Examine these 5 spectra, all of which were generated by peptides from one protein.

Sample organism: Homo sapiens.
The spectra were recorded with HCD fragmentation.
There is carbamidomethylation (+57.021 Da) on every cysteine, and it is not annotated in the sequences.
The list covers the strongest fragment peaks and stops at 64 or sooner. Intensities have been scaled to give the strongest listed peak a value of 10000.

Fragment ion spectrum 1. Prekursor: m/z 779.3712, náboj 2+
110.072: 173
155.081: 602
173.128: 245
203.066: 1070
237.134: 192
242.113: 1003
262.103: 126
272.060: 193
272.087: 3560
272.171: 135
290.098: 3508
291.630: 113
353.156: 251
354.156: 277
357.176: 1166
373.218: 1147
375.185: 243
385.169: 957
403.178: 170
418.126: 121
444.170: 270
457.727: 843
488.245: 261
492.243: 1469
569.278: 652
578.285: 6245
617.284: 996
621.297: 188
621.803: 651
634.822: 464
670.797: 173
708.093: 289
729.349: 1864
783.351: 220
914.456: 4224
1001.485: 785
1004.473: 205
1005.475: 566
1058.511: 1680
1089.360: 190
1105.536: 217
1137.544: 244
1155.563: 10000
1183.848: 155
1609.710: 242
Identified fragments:
272.171: y(2)+
373.218: y(3)+
488.245: y(4)+
617.284: y(5)+
914.456: y(8)+
457.727: y(8)++
1001.485: y(9)+
1058.511: y(10)+
1155.563: y(11)+
578.285: y(11)++
634.822: y(12)++
203.066: b(2)+
290.098: b(3)+
403.178: b(4)+
492.243: y(9)-H2O++
1137.544: y(11)-H2O+
569.278: y(11)-H2O++
272.087: b(3)-H2O+
385.169: b(4)-H2O+
262.103: a(3)+
375.185: a(4)+
155.081: PG internal
242.113: PGS internal
Best hit: SDSLPGSPTVEDTPR
Chance of being right: 0.99
Runners-up: none in contention

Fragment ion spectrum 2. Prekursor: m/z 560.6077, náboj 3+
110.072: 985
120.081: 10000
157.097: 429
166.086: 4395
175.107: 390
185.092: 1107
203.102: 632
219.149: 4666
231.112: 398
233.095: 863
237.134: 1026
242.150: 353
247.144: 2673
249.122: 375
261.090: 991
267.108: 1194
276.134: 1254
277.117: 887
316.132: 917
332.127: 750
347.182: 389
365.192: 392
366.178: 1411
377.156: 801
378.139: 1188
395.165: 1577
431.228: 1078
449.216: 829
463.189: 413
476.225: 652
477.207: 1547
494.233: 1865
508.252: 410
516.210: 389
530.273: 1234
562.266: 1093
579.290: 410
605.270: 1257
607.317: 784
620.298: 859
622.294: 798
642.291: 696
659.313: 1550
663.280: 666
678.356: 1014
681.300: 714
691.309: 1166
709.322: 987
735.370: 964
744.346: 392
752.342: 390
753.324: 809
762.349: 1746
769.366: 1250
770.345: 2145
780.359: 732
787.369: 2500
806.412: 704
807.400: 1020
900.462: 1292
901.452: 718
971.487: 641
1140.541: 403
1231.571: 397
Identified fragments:
166.086: y(1)+
530.273: y(4)+
659.313: y(5)+
787.369: y(6)+
900.462: y(7)+
971.487: y(8)+
1231.571: y(10)+
247.144: b(2)+
709.322: b(6)+
780.359: b(7)+
276.134: y(2)-H2O+
277.117: y(2)-NH3+
642.291: y(5)-NH3+
769.366: y(6)-H2O+
770.345: y(6)-NH3+
431.228: b(4)-H2O+
562.266: b(5)-H2O+
691.309: b(6)-H2O+
762.349: b(7)-H2O+
219.149: a(2)+
175.107: TT-CO internal
185.092: TT-H2O internal
203.102: TT internal
231.112: FT-H2O internal
233.095: TM internal
237.134: HV internal
242.150: LQ internal
249.122: FT internal
261.090: ME internal
267.108: EH internal
332.127: MEA internal
365.192: HVQ internal
366.178: EHV internal
377.156: QEH-H2O internal
395.165: QEH internal
463.189: TTME internal
494.233: QEHV internal
508.252: LQEH internal
110.072: Imm-H
120.081: Imm-F
Best hit: VFTTMEALQEHVQF
Chance of being right: 0.99
Runners-up: none in contention

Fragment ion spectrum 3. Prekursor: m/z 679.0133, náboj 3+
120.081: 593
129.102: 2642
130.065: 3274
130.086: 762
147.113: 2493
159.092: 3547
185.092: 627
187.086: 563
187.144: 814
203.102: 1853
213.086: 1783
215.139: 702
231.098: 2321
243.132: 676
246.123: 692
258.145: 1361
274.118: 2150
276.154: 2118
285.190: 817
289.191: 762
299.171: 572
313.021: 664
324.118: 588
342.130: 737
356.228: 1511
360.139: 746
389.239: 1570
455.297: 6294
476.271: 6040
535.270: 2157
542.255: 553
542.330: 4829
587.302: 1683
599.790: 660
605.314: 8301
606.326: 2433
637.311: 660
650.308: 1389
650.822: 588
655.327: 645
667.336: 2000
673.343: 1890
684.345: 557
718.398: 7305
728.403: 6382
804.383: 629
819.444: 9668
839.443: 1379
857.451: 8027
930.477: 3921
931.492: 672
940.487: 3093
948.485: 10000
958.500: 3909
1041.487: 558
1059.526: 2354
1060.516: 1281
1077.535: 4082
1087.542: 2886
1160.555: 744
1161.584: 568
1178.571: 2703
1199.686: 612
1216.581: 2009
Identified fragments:
147.113: y(1)+
276.154: y(2)+
389.239: y(3)+
476.271: y(4)+
605.314: y(5)+
718.398: y(6)+
819.444: y(7)+
948.485: y(8)+
1077.535: y(9)+
1178.571: y(10)+
285.190: b(3)+
356.228: b(4)+
455.297: b(5)+
542.330: b(6)+
728.403: b(7)+
857.451: b(8)+
958.500: b(9)+
1087.542: b(10)+
1216.581: b(11)+
129.102: y(1)-H2O+
130.086: y(1)-NH3+
258.145: y(2)-H2O+
587.302: y(5)-H2O+
930.477: y(8)-H2O+
1059.526: y(9)-H2O+
1160.555: y(10)-H2O+
839.443: b(8)-H2O+
940.487: b(9)-H2O+
535.270: b(10)-H2O++
599.790: b(11)-H2O++
650.308: b(12)-H2O++
673.343: parent-NH3+++
187.144: TL-CO internal
203.102: ET-CO internal
213.086: ET-H2O internal
215.139: TL internal
231.098: ET internal
243.132: LE internal
246.123: SW-CO internal
274.118: SW internal
342.130: ETE-H2O internal
360.139: ETE internal
159.092: Imm-W
Best hit: KGVAVSWETEETLESLEK
Chance of being right: 0.99
Runners-up: none in contention

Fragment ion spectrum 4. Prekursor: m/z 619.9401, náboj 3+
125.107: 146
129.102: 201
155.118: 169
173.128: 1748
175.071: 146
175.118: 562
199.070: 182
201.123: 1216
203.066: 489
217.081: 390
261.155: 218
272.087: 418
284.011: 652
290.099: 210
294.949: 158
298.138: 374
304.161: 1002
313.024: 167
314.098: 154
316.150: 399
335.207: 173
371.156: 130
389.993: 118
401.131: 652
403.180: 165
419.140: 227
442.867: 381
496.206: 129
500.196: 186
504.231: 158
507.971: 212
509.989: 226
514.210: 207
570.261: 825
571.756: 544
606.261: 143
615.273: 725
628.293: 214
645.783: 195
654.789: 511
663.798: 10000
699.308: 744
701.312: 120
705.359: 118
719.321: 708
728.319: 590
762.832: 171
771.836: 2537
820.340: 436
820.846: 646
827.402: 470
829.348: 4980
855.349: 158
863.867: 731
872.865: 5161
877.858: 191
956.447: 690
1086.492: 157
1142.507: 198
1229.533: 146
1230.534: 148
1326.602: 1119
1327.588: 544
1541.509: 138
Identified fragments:
175.118: y(1)+
304.161: y(2)+
570.261: y(4)+
699.308: y(5)+
827.402: y(6)+
956.447: y(7)+
1142.507: y(9)+
571.756: y(9)++
1229.533: y(10)+
615.273: y(10)++
1326.602: y(11)+
663.798: y(11)++
728.319: y(12)++
771.836: y(13)++
829.348: y(14)++
872.865: y(15)++
201.123: b(2)+
316.150: b(3)+
403.180: b(4)+
606.261: y(10)-H2O++
654.789: y(11)-H2O++
719.321: y(12)-H2O++
762.832: y(13)-H2O++
820.340: y(14)-H2O++
863.867: y(15)-H2O++
298.138: b(3)-H2O+
514.210: b(5)-H2O+
173.128: a(2)+
175.071: SD-CO internal
199.070: SE-H2O internal
203.066: SD internal
217.081: SE internal
272.087: SDS-H2O internal
290.099: SDS internal
371.156: EPSG internal
419.140: SDSE internal
500.196: PSGEE internal
628.293: PSGEEK internal
820.846: y(14)-H2O++ isotope
1230.534: y(10)+ isotope
Best hit: LSDSEPSGEEKEHEER
Chance of being right: 0.99
Runners-up: none in contention

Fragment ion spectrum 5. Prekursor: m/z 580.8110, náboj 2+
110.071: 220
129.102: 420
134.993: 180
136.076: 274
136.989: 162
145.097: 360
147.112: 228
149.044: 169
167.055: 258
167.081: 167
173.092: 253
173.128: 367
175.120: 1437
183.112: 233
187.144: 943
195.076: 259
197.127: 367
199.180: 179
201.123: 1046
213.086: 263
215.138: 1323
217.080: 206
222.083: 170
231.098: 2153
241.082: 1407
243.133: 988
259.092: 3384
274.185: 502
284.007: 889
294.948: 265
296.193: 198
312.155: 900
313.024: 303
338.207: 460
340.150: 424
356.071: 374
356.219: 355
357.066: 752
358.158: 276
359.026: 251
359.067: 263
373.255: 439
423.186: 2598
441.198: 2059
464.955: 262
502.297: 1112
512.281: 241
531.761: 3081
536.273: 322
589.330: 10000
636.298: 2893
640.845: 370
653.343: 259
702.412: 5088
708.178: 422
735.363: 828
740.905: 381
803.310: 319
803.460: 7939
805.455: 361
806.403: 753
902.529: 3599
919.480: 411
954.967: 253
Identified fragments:
175.120: y(1)+
274.185: y(2)+
373.255: y(3)+
502.297: y(4)+
589.330: y(5)+
702.412: y(6)+
803.460: y(7)+
902.529: y(8)+
259.092: b(2)+
358.158: b(3)+
241.082: b(2)-H2O+
340.150: b(3)-H2O+
441.198: b(4)-H2O+
231.098: a(2)+
173.128: VT-CO internal
183.112: VT-H2O internal
187.144: TL-CO internal
197.127: TL-H2O internal
201.123: VT internal
215.138: TL internal
217.080: SE internal
Best hit: EEVTLSEVVR
Chance of being right: 0.99
Runners-up: none in contention

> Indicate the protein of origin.
Protein FAM170A (FAM170A, A1A519).

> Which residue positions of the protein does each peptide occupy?
KGVAVSWETEETLESLEK (137-154), EEVTLSEVVR (159-168), LSDSEPSGEEKEHEER (182-197), SDSLPGSPTVEDTPR (200-214), VFTTMEALQEHVQF (236-249).

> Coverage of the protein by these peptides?
Together they cover 73 out of 330 residues (22%).